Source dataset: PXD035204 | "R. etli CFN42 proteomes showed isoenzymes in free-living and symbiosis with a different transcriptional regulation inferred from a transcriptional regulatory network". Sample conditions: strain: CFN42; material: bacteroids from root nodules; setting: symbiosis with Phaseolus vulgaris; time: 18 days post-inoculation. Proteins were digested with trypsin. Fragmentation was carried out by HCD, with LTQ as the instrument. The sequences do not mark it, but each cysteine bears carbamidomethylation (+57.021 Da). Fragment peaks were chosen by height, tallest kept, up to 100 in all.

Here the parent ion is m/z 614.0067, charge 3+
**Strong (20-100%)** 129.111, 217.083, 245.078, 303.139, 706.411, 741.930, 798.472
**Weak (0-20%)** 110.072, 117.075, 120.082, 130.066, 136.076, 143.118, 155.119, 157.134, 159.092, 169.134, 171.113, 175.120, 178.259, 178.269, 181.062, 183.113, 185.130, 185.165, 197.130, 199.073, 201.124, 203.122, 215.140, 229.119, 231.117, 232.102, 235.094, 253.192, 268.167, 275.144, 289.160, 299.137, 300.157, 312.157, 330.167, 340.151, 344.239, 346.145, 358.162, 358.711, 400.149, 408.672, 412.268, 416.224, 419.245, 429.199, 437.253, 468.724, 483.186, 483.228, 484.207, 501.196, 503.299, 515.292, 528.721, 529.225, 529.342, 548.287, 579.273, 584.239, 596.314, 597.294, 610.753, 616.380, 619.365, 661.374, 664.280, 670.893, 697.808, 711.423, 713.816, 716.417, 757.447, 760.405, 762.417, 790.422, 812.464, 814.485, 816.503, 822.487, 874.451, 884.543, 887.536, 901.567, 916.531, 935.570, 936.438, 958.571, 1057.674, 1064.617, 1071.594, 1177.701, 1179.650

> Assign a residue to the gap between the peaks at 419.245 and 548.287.
The residue mass of glutamate (E) is 129.043, which matches the gap of 129.042.

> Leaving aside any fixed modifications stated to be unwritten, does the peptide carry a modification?
No, none.

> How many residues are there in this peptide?
The peptide has 16 residues.

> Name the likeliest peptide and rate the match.
DELAAIRPAIEIELMR
Conf.: very high, 99%
Other candidates: n/a

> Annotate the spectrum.
LA-28 internal 157.134, y1 175.120, LA internal 185.130, a2 217.083, b2 245.078, a3 330.167, b3-18 340.151, b3 358.162, AAIR internal 412.268, y3 419.245, b4 429.199, y4 548.287, y5 661.374, y11^2 670.893, y12^2 706.411, y13^2 741.930, y6 790.422, y14^2 798.472, y9 1071.594, b11 1179.650

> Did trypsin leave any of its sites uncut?
No, none.

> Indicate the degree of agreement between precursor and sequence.
Computed m/z 614.0047, giving +3.2 ppm error.